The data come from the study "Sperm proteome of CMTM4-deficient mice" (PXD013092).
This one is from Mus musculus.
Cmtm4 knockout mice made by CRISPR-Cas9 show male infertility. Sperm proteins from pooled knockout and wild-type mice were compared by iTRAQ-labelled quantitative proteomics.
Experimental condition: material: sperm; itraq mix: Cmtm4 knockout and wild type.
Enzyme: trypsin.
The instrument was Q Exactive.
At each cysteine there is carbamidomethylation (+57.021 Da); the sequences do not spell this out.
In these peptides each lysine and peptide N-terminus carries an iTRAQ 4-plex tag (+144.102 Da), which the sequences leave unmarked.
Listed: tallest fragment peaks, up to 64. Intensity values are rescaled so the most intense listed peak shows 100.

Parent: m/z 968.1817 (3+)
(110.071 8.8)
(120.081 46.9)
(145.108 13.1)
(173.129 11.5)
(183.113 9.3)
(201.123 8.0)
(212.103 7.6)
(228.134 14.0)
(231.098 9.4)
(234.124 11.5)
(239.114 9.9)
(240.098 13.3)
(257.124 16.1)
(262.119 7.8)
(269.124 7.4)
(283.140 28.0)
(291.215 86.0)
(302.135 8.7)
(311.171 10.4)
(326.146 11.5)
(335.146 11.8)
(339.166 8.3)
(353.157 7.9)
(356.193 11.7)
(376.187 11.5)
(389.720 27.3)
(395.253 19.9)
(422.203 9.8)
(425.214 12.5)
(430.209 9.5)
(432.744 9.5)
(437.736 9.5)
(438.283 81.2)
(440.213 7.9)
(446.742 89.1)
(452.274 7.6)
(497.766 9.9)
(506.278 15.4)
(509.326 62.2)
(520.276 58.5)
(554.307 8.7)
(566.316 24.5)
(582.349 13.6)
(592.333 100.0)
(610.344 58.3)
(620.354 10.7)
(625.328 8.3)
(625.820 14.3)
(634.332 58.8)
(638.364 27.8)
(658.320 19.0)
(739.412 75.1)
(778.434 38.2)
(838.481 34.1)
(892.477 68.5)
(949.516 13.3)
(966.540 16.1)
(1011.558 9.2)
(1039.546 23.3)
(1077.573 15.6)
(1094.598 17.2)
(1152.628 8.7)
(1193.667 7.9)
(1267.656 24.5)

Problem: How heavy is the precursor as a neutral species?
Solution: Applying (m/z − 1.00728) × 3 yields 2901.523 Da.

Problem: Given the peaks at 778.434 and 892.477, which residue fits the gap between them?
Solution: Peak-to-peak difference 114.043; matches asparagine (N), residue mass 114.043.

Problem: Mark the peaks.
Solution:
| m/z | ion |
|---|---|
| 110.071 | imm H |
| 120.081 | imm F |
| 145.108 | whole tag |
| 173.129 | internal TV-28 |
| 183.113 | internal TV-18 |
| 201.123 | internal TV |
| 228.134 | internal VQ |
| 231.098 | internal TE |
| 234.124 | internal NF-28 |
| 257.124 | internal QQ |
| 262.119 | internal NF |
| 283.140 | internal PAN |
| 291.215 | y1 |
| 302.135 | internal TEA |
| 311.171 | y4-17^2+ |
| 353.157 | internal HGGT |
| 356.193 | internal VQQ |
| 376.187 | internal FLD |
| 389.720 | b7^2+ |
| 395.253 | b2 |
| 430.209 | internal PANF |
| 437.736 | b8-18^2+ |
| 438.283 | y2 |
| 446.742 | b8^2+ |
| 452.274 | b3 |
| 509.326 | y3 |
| 520.276 | b9^2+ |
| 582.349 | a5 |
| 592.333 | b5-18 |
| 610.344 | b5 |
| 620.354 | y4-18 |
| 625.328 | b11-18^2+ |
| 625.820 | b11-17^2+ |
| 634.332 | b11^2+ |
| 638.364 | y4 |
| 658.320 | internal PANFLD |
| 739.412 | y5 |
| 778.434 | b7 |
| 838.481 | y6 |
| 892.477 | b8 |
| 949.516 | y7-17 |
| 966.540 | y7 |
| 1039.546 | b9 |
| 1077.573 | y8-17 |
| 1094.598 | y8 |
| 1152.628 | b10 |
| 1193.667 | y9 |
| 1267.656 | b11 |

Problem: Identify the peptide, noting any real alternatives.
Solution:
1. LHGGTPANFLDVGGGATVQQVTEAFK, 99%

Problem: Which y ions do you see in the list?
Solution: y1, y2, y3, y4, y5, y6, y7, y8 and y9.

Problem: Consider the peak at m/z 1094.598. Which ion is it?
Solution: m/z 1094.598 is assigned as y8, that is, the last 8 residues (QQVTEAFK), charge 1+.

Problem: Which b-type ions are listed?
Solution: b2, b3, b5, b7, b8, b9, b10 and b11.

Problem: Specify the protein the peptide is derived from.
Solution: Succinate--CoA ligase [ADP-forming] subunit beta, mitochondrial (Sucla2, Q9Z2I9), residues 337 to 362.